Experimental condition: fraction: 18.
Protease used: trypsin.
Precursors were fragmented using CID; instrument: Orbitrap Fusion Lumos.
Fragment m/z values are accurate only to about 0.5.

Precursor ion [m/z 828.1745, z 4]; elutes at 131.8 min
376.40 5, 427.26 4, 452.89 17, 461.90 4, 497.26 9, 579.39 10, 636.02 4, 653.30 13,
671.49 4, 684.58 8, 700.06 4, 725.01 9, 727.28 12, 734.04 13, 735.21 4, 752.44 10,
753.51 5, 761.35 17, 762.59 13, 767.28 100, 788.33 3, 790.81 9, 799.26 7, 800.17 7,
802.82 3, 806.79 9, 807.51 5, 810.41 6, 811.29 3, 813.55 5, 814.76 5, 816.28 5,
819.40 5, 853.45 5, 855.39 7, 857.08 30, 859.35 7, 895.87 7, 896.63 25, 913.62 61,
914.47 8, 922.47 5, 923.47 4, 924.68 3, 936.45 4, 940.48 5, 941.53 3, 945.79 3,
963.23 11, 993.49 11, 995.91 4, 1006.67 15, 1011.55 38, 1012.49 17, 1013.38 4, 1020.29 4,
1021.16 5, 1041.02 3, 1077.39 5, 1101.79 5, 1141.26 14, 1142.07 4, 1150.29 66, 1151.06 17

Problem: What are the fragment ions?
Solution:
y10++: 579.39
y16++: 913.62
y17++: 963.23
y18++: 1006.67
y19++: 1101.79
y20++: 1150.29
y20+++: 767.28
b3: 653.30
b4: 752.44
b5: 853.45
b6: 940.48
b7: 1011.55
y20-H2O++: 1141.26
b6-H2O: 922.47
b7-H2O: 993.49
y15++ or b13++: 857.08
b4 isotope: 753.51
b6 isotope: 941.53
b7 isotope: 1012.49

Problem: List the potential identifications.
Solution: [TMT6plex]-EFFVTSAPW[Trp->Kynurenin]SVIDQQAIHPELNGATYR (strong)

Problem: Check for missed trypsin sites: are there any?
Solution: No.

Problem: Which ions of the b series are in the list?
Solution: b3, b4, b5, b6 and b7.